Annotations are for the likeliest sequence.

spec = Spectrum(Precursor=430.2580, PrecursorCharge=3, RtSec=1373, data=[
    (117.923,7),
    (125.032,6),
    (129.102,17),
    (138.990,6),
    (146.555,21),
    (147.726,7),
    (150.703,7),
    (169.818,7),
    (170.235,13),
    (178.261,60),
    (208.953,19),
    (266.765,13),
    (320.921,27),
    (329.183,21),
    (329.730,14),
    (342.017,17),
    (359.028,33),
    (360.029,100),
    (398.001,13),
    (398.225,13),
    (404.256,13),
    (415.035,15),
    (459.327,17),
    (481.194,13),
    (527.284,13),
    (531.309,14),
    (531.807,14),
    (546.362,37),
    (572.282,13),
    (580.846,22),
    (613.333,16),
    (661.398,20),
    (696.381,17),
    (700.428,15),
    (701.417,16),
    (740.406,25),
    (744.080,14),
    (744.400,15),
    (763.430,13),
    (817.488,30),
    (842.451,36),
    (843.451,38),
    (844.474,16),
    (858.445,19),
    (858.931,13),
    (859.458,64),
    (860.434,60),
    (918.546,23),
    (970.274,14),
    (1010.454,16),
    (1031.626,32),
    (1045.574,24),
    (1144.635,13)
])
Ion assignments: 531.309 -> y(9)^2, 580.846 -> y(10)^2, 744.400 -> z(6), 1045.574 -> z(9), 1144.635 -> z(10), 459.327 -> c(4), 546.362 -> c(5), 661.398 -> c(6), 817.488 -> c(7), 918.546 -> c(8), 1031.626 -> c(9), 129.102 -> y(1)-H2O, 531.807 -> y(9)^2+i
Candidate: KVLTSDRTLQK (confidence 99%)
Molecular formula: C55H101N17O18; Calculated mass: 1287.7510 Da; Matched intensity: 24%; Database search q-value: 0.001; Protein: Origin recognition complex subunit 2 (ORC2, Q13416); Location: 251-261; Precursor neutral mass: 1287.752 Da; Order not shown by the fragments: L3-T4, Q10-K11

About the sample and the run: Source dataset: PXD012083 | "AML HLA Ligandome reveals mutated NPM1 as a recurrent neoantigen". The sample was taken from Homo sapiens. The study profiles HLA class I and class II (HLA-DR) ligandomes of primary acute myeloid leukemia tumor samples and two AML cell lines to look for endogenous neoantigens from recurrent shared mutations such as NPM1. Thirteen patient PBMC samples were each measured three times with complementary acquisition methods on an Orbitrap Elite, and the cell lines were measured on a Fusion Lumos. Experimental condition: clinical group: acute myeloid leukemia; extract: HLA-bound peptides (immunoprecipitation). No protease digestion was performed before the peptides were measured. The spectra were recorded with EThcD fragmentation.